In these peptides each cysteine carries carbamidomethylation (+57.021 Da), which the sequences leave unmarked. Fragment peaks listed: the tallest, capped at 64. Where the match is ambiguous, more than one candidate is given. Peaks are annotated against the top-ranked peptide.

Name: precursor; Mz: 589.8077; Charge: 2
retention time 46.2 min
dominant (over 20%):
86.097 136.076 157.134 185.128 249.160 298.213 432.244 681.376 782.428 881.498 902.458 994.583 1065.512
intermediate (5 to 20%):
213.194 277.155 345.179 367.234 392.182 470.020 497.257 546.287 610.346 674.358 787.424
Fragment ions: 432.244 -> y4, 546.287 -> y5 +N, 674.358 -> y6 +Q, 787.424 -> y7 +L, 902.458 -> y8 +D, 1065.512 -> y9 +Y, 277.155 -> b2 +IY, 392.182 -> b3 +D, 249.160 -> a2, 86.097 -> Imm-L/I, 136.076 -> Imm-Y
Best match: IYDLQNPTSK [99%]
Mass error: +2.5 ppm
Cleavages seen: 6 of 9
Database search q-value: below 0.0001
Observed mass: 1177.601 Da
Residues whose order the peaks leave open: P7-K10
Looks chimeric with: AILVTAIHNAR/2 at m/z 589.85, with 185.128 -> b2, 298.213 -> b3, 497.257 -> y4, 681.376 -> y6, 782.428 -> y7, 881.498 -> y8, 994.583 -> y9

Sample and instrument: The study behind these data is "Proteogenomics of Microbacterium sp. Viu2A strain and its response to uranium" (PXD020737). Sample source (organism): Microbacterium sp. Proteolysis: trypsin. These spectra were measured on Q Exactive HF.